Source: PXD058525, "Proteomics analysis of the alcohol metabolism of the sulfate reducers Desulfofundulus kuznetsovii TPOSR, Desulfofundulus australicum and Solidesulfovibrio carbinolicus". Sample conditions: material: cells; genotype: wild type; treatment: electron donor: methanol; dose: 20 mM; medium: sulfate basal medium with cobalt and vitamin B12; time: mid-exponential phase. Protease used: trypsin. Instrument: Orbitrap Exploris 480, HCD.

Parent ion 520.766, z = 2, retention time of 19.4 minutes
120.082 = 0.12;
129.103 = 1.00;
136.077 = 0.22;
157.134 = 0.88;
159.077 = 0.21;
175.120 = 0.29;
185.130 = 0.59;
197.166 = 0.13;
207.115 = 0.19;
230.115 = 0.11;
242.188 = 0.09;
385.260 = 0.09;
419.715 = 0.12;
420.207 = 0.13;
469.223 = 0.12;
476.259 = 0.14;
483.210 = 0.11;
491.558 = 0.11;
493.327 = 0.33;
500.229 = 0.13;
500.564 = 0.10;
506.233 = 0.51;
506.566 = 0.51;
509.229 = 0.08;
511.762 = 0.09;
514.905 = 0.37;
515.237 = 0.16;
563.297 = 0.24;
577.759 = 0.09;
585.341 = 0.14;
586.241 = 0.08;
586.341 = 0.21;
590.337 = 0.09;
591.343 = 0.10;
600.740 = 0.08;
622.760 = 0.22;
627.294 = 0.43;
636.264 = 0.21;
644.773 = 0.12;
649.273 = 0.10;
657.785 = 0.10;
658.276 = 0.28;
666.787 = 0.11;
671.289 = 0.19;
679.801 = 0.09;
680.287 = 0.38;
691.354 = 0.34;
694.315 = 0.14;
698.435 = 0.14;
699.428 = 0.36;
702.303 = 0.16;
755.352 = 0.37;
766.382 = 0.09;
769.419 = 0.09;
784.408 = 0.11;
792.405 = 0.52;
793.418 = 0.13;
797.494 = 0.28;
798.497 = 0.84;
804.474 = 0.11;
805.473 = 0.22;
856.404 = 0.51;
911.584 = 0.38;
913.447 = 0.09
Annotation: y1 +R = 175.120, y3 +FM[Oxidation] = 469.223, y5 +SA = 627.294, y7 +GA = 755.352, y8 +T = 856.404, b2 +AL = 185.130, y5-64 = 563.297, y7-64 = 691.354, y8-64 = 792.405, a2 = 157.134, prec-18^2+ = 511.762, internal-TGA = 230.115, immonium F = 120.082
Interpretation: ALTGASAFM[Oxidation]R
Confidence: almost certain
Could also be: nothing close
Molecular formula: C44H73N13O14S
Intensity explained: 30%
Backbone bonds with an ion: 5 of 9
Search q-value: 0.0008
Measured neutral mass: 1039.517 Da
Stretches of unproven order: A1-L2, G4-A5, S6-A7, F8-M9